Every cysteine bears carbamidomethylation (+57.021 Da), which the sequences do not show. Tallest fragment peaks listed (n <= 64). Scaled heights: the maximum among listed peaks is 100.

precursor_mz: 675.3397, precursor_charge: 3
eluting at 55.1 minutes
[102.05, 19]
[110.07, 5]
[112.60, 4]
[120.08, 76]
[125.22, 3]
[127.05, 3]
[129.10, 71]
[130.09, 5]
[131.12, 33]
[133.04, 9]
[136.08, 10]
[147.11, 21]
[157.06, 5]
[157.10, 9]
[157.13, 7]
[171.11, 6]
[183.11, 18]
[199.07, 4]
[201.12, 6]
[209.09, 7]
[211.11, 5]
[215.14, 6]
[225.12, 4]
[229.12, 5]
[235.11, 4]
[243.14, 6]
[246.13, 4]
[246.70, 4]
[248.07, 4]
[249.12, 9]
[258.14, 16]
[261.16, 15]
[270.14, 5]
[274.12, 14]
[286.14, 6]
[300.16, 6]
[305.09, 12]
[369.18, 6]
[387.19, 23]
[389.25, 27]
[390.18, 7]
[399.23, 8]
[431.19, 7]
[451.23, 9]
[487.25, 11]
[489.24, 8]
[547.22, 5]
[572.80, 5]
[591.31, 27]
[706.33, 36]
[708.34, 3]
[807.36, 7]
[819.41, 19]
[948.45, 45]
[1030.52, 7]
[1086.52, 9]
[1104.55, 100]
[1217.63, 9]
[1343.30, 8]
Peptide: ICSGLEFLGVEIDSDKNK (almost certain)
Elemental formula: C87H142N22O31S; Calculated monoisotopic mass: 2022.9932 Da; Precursor error: +2.0 ppm; Backbone bonds with an ion: 10 of 17; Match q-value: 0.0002; Protein: Acetate kinase (ackA, S5ZP21); Position in protein: 343-360; Precursor neutral mass: 2022.997 Da; Residues the ladder does not order: I1-C2, S3-F7, G9-V10, S14-D15
Fragment ions: y10 (1104.55); immonium F (120.08); y1-H2O (129.10); y8 (948.45); y6 (706.33); y5 (591.31); y3 (389.25); int(SGLE) (387.19); y1 (147.11); y7 (819.41); immonium E (102.05); int(SGL) (258.14); y2 (261.16); b2 (274.12); int(CSG) (305.09); y4-NH3 (487.25); y11 (1217.63); int(GV) (157.10); immonium C(cam) (133.04); int(LGVE) (399.23); y9-NH3 (1030.52); b7 (807.36); int(LE) (243.14); int(GLE) (300.16); int(VE-CO) (201.12); int(GVE) (286.14); int(LE-CO) (215.14); int(GL) (171.11); y1-NH3 (130.09); int(VE-H2O) (211.11); int(VE) (229.12); int(LE-H2O) (225.12); int(CS) (248.07); a2 (246.13)

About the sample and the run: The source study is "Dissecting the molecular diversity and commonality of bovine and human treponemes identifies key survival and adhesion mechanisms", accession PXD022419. The sample: organism: Treponema pedis; material: cell pellet. The protease here was trypsin. Which instrument? Q Exactive.